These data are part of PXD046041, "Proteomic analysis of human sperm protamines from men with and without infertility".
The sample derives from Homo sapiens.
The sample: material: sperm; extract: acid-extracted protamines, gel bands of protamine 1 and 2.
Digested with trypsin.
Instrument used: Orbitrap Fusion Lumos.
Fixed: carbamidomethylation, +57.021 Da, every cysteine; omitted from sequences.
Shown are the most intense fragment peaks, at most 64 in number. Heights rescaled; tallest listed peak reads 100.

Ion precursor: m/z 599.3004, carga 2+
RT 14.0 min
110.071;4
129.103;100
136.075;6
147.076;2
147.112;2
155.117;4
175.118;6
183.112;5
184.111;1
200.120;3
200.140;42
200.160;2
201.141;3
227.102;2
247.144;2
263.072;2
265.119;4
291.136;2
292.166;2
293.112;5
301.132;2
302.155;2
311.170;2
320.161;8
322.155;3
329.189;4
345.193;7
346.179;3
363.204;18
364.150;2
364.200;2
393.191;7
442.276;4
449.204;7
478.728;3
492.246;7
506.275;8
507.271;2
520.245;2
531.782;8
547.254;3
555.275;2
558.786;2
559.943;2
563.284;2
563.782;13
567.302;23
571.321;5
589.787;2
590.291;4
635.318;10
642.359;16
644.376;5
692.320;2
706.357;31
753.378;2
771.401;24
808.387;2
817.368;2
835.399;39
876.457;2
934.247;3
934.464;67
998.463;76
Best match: AKYEAELAM(ox)R (prob. 0.99)
Modified residues: oxidation on M9; Elemental formula: C51H84N14O17S; Error: +0.2 ppm; Intensity explained: 70%; Bond coverage: 9 of 9; Protein: Keratin, type I cuticular Ha2 (KRT32, Q14532); Location: 183-192; Taxon: Homo sapiens; Observed mass: 1196.586 Da; Residues whose order the peaks leave open: none
Fragment matches: Y immonium at 136.075 | y1 at 175.118 | b2-NH3 at 183.112 | b2 at 200.140 | b2 13C at 201.141 | int. YE-CO at 265.119 | int. KY at 292.166 | int. YE at 293.112 | y2 at 322.155 | b3-H2O at 345.193 | b3-NH3 at 346.179 | b3 at 363.204 | int. YEA at 364.150 | y3 at 393.191 | y4-CH4SO at 442.276 | b4 at 492.246 | y4 at 506.275 | y9-CH4SO²⁺ at 531.782 | b5 at 563.284 | y9²⁺ at 563.782 | p-CH4SO²⁺ at 567.302 | y5-CH4SO at 571.321 | p-H2O²⁺ at 590.291 | y5 at 635.318 | y6-CH4SO at 642.359 | b6 at 692.320 | y6 at 706.357 | y7-CH4SO at 771.401 | y7 at 835.399 | y8-CH4SO at 934.464 | y8 at 998.463